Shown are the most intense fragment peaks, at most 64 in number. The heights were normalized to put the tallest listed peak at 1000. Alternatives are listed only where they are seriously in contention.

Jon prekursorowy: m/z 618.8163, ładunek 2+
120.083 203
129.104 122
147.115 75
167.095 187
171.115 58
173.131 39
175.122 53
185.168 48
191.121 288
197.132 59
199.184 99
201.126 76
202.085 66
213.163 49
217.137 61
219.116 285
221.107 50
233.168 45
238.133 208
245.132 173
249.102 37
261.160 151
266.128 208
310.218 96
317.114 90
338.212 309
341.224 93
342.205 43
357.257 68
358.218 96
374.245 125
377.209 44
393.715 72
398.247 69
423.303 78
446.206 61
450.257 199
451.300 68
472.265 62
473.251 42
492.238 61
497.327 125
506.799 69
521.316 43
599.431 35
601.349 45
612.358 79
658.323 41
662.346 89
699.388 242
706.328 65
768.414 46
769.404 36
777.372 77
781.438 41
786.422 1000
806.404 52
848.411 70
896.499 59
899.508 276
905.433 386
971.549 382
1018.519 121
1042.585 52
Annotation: 120.083 = imm F; 129.104 = y1-H2O; 147.115 = y1; 191.121 = a2; 219.116 = b2; 377.209 = y3; 492.238 = y4; 662.346 = y6; 777.372 = y7; 848.411 = y8; 905.433 = y9; 1018.519 = y10
Proposed peptide: AFIGAN(deam)GIDTEK [0.99]
Mods: deamidation on N6 | Precursor error: +11.8 ppm | Explained intensity: 24% | Bonds covered: 8 of 11 | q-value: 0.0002 | Protein match: DeoR/GlpR transcriptional regulator (fruR, A0A1D2KVH2) | Residues: 167-178

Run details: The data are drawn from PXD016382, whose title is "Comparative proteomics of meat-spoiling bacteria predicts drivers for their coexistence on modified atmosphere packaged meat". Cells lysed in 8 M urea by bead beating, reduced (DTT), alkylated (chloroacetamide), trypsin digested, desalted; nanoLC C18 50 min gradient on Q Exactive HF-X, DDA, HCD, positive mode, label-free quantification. Sample conditions: material: bacterial cells; medium: meat simulation medium; time: exponential growth phase. Protein digestion was performed with trypsin. Mass spectrometer: Q Exactive HF-X. Fragmentation method: HCD.